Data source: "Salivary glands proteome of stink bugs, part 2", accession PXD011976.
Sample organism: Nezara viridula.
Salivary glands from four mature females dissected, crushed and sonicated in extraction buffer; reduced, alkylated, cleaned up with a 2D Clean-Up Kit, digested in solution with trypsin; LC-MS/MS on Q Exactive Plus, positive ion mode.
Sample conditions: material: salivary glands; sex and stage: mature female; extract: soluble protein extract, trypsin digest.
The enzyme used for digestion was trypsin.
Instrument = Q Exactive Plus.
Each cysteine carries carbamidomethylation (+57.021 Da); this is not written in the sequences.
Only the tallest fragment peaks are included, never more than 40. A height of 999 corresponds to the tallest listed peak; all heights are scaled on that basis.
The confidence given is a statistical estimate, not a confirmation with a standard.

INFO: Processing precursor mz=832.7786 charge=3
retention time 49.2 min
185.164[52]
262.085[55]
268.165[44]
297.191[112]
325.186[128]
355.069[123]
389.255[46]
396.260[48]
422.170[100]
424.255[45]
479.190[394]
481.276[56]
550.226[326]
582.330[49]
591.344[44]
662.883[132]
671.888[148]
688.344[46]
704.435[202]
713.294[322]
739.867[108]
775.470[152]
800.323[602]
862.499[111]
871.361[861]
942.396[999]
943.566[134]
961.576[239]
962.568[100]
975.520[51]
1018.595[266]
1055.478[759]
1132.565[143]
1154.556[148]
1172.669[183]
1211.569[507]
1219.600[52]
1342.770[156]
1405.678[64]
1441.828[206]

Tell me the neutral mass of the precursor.
2495.314 Da, which is the difference m/z − 1.00728 multiplied by 3.

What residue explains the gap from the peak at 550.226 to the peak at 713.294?
The residue matching the gap of 163.068 is tyrosine (Y), residue mass 163.063.

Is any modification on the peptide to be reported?
No, none to report.

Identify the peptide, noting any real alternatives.
KIFTTIASVGPGLGVIAASYAGCDK
ID confidence: almost certain

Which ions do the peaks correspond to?
PGL internal (268.17); GPGL internal (325.19); b3 (389.26); y3 (422.17); PGLGV internal (424.26); y4 (479.19); y5 (550.23); b5 (591.34); b14-H2O++ (662.88); b14++ (671.89); b6 (704.44); y6 (713.29); y15++ (739.87); b7 (775.47); y7 (800.32); b8 (862.50); y8 (871.36); y9 (942.40); b9-H2O (943.57); b9 (961.58); b10 (1018.60); y10 (1055.48); y11 (1154.56); b12 (1172.67); y12 (1211.57); b14 (1342.77); b15 (1441.83)

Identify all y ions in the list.
y3, y4, y5, y6, y7, y8, y9, y10, y11, y12 and y15.

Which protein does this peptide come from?
Sialin (NEZAVI_LOCUS2691, A0A9P0H1S0), residues 352 to 376.

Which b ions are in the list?
b3, b5, b6, b7, b8, b9, b10, b12, b14 and b15.